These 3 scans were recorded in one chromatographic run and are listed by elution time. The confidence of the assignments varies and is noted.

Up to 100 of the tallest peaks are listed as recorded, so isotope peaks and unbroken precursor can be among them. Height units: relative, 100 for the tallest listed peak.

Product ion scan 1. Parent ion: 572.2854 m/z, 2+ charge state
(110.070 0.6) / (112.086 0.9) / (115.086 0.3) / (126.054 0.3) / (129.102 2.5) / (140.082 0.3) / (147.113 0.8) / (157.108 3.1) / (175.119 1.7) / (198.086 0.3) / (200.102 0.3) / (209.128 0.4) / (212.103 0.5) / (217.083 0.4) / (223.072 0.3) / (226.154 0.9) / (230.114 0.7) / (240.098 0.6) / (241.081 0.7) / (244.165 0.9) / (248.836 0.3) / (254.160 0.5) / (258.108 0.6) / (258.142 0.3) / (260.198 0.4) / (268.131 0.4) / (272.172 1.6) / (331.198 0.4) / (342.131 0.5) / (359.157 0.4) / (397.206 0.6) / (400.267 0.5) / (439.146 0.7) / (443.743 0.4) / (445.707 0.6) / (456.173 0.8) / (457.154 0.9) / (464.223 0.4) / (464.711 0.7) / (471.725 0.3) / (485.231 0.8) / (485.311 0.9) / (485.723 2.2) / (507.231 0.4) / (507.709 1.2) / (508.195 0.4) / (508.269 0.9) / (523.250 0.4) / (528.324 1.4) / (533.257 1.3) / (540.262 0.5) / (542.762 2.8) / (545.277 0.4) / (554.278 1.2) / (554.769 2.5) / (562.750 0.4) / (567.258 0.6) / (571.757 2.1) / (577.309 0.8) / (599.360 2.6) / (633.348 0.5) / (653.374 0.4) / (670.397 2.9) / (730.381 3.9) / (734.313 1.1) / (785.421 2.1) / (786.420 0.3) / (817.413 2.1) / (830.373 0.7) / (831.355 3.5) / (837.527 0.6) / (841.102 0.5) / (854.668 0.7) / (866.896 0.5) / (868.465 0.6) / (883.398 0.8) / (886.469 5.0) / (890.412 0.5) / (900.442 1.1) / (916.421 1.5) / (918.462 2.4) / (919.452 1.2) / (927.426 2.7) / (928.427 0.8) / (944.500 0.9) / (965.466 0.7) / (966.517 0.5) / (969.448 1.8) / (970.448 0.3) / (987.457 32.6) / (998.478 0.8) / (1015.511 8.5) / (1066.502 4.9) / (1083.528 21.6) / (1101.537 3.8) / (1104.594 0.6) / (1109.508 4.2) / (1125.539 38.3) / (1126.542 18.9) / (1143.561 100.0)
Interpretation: unknown
Measured neutral mass: 1142.556 Da

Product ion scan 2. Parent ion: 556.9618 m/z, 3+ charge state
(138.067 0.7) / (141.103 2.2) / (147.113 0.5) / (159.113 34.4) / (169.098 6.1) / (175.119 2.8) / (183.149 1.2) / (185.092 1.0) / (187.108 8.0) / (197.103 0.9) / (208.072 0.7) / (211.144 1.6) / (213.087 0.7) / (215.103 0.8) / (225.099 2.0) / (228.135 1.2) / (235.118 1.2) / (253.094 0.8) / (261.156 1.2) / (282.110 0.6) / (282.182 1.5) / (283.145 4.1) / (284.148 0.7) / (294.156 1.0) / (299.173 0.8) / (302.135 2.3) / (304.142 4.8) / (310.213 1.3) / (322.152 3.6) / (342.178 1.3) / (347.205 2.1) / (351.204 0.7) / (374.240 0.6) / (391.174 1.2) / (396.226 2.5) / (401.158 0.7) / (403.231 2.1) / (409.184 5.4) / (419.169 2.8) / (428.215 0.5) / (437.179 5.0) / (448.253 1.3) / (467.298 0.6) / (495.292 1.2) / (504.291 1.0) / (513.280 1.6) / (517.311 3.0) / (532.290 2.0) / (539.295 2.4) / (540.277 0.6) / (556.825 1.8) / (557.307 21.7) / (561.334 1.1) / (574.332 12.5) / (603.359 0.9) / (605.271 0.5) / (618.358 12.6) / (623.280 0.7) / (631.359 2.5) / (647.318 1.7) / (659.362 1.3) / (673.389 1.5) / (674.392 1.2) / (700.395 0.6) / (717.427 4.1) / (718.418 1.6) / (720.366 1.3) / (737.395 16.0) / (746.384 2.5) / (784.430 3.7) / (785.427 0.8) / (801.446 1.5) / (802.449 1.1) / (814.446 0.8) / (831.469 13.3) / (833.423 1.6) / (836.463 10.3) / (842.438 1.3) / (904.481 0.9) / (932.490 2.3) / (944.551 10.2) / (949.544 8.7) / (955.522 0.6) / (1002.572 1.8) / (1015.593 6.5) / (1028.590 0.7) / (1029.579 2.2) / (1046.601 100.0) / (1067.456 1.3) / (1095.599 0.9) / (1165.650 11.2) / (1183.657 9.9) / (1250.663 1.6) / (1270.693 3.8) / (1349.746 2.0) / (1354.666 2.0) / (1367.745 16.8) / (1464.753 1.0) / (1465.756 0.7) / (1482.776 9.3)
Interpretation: none found
Measured neutral mass: 1667.864 Da

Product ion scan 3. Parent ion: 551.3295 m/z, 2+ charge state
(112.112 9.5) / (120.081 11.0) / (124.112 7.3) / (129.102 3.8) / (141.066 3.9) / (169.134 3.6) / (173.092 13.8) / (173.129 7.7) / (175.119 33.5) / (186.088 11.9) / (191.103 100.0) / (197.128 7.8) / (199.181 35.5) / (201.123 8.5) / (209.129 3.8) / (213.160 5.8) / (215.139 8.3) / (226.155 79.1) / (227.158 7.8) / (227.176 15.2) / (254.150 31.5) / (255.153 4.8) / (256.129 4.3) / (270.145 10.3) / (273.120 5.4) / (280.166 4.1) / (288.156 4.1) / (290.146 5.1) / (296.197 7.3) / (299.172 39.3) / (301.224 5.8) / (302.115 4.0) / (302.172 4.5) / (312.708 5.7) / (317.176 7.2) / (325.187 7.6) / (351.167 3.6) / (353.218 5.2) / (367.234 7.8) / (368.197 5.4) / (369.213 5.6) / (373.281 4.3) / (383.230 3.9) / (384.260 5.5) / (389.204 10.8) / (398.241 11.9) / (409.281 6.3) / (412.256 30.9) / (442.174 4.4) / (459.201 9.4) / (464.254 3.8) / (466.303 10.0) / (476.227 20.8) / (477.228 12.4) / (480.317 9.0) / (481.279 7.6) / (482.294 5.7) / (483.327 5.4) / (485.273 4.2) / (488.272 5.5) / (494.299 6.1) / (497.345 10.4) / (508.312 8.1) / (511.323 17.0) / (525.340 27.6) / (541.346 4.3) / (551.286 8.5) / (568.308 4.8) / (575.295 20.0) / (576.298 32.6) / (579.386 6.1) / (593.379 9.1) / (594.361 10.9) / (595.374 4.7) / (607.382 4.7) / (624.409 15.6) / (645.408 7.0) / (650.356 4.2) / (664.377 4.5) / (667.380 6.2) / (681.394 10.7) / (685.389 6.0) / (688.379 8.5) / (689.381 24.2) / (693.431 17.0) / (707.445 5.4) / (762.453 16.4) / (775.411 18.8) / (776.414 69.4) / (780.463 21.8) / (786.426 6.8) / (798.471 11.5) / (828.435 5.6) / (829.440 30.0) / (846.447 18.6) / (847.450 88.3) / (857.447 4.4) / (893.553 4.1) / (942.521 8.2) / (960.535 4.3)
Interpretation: unidentified
Measured neutral mass: 1100.644 Da

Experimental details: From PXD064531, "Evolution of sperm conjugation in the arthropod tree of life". Digestion: trypsin. Instrument for these spectra: Orbitrap Fusion Lumos.